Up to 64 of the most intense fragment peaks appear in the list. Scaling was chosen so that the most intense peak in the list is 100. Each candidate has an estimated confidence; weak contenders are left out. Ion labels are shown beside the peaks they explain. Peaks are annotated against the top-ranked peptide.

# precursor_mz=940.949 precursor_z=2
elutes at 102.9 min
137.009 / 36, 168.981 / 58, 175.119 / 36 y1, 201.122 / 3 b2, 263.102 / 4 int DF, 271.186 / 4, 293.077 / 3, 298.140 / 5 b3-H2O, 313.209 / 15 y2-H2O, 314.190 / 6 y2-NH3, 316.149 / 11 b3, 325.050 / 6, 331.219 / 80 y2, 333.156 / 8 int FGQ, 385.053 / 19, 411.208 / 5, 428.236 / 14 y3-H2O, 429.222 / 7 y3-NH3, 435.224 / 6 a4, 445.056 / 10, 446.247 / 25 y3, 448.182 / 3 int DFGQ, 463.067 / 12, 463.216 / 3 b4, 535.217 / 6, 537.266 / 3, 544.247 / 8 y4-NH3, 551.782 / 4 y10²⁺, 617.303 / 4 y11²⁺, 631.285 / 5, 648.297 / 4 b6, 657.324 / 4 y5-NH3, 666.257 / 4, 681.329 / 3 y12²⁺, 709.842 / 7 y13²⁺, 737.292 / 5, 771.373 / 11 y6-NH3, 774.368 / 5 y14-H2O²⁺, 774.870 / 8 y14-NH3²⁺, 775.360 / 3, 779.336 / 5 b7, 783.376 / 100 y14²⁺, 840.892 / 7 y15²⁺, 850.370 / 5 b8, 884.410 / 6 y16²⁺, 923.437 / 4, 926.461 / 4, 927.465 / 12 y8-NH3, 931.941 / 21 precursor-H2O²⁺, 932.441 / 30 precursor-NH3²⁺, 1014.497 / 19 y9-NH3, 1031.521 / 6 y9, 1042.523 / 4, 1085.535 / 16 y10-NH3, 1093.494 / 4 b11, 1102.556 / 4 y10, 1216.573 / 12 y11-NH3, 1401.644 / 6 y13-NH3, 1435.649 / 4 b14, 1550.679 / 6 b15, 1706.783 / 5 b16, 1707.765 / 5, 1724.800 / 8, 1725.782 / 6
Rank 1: ISDFGQMASGVNIDDRR
Assignment confidence: 75%

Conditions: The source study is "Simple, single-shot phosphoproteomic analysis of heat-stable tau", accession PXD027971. Organisms in this study: Macaca mulatta and Rattus norvegicus. Conditions of this sample: material: dorsolateral prefrontal cortex; time: 25.3 years of age; age group: aged; extract: heat-stable fraction, total lysate (unenriched). Enzymatic digestion was performed using trypsin. Instrument used: Q Exactive.